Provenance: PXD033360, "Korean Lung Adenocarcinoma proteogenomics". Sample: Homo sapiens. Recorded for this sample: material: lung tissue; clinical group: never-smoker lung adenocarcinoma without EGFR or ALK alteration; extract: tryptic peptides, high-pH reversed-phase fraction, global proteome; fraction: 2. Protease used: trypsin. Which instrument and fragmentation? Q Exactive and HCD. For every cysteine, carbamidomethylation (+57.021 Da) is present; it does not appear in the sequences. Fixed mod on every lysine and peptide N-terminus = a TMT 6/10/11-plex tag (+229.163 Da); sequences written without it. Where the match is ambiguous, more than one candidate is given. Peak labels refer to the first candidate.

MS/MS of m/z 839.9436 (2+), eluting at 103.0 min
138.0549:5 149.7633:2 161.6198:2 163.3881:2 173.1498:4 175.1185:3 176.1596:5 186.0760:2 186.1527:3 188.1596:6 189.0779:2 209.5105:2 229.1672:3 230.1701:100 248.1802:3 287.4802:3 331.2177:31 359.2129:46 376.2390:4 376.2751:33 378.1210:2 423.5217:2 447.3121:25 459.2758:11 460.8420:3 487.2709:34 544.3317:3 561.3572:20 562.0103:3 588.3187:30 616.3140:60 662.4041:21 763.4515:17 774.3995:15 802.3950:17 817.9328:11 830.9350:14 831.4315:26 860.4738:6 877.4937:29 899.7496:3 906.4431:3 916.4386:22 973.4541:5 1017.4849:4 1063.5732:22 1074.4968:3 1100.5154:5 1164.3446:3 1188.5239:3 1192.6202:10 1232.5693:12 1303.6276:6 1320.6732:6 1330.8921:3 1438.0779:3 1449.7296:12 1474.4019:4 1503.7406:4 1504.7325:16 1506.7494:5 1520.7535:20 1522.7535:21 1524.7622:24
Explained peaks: {"376.2751": "y1 +K", "447.3121": "y2 +A", "561.3572": "y3 +N", "662.4041": "y4 +T", "763.4515": "y5 +T", "877.4937": "y6 +N", "1063.5732": "y7 +W", "1192.6202": "y8 +E", "1320.6732": "y9 +Q", "359.2129": "b1 +E", "487.2709": "b2 +Q", "616.3140": "b3 +E", "802.3950": "b4 +W", "916.4386": "b5 +N", "1017.4849": "b6 +T", "1232.5693": "b8 +TN", "544.3317": "y3-NH3", "860.4738": "y6-NH3", "1100.5154": "b7-H2O", "331.2177": "a1", "459.2758": "a2", "588.3187": "a3", "774.3995": "a4", "830.9350": "prec-H2O^2", "831.4315": "prec-NH3^2", "230.1701": "tag ion"}
Call: EQEWNTTNAK 99%
Elemental formula: C67[13C]8H117N17[15N]2O24
Precursor mass error: -0.1 ppm
Share of listed intensity explained: 74%
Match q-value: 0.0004
Source protein: RAB7A-interacting MON1-CCZ1 complex subunit 1 (RIMOC1, A6NDU8)
Taxon: Homo sapiens
Residues whose order the peaks leave open: none